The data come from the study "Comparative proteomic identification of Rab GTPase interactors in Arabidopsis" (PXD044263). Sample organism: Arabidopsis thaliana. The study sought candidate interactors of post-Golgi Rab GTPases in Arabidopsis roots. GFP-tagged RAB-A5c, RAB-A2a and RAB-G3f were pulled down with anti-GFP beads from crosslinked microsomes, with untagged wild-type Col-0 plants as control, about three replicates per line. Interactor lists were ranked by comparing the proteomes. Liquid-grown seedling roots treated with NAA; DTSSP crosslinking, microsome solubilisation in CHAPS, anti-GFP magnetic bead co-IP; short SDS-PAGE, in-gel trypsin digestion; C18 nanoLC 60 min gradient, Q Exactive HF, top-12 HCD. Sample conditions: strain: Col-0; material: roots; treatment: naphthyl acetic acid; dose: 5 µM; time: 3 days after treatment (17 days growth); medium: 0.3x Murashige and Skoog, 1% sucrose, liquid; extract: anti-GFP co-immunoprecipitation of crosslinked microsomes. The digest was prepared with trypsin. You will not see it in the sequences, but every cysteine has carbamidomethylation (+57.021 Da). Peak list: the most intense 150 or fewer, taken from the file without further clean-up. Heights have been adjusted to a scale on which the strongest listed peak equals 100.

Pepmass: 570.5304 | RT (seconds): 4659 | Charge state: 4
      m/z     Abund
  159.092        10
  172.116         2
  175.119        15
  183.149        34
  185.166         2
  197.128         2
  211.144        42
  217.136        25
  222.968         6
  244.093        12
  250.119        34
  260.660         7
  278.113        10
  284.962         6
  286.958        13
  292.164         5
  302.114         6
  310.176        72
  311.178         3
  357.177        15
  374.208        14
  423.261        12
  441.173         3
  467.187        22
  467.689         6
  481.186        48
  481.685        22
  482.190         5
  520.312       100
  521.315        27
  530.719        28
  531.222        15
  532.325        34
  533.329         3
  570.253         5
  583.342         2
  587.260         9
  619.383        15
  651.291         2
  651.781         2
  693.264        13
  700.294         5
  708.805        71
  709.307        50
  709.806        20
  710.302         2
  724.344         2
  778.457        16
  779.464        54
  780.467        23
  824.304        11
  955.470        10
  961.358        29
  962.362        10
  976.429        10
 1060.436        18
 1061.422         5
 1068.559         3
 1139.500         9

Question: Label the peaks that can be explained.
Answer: y2 +YK (310.176) | y3 +L (423.261) | y4 +P (520.312) | y4 2+ (260.660) | y5 +V (619.383) | b2 +NY (278.113) | b3 +Y (441.173) | b5 +HD (693.264) | b6 +M (824.304) | b7 +H (961.358) | b7 2+ (481.186) | b8 +V (1060.436) | b8 2+ (530.719) | b9 2+ +I (587.260) | b10 2+ +Q (651.291) | b11 2+ +D (708.805) | y2-H2O (292.164) | b11-NH3 2+ (700.294) | a2 (250.119) | internal-PL-CO (183.149) | internal-VP (197.128) | internal-PL (211.144) | internal-QD (244.093) | internal-IQD (357.177) | internal-PLY (374.208) | y2 isotope (311.178) | b7 2+ isotope (481.685) | b7 2+ 2nd isotope (482.190) | y4 isotope (521.315) | b8 2+ isotope (531.222) | b11 2+ isotope (709.307) | b11 2+ 2nd isotope (709.806) | b11 2+ 3rd isotope (710.302) | b7 isotope (962.362)

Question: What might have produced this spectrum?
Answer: NYYHDMHVIQDMLVPLYK [99%]

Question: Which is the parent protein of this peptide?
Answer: Delta(24)-sterol reductase (DIM, Q39085), residues 384 to 401.

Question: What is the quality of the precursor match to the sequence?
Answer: By calculation the m/z is 570.5301, which means an error of +0.4 ppm.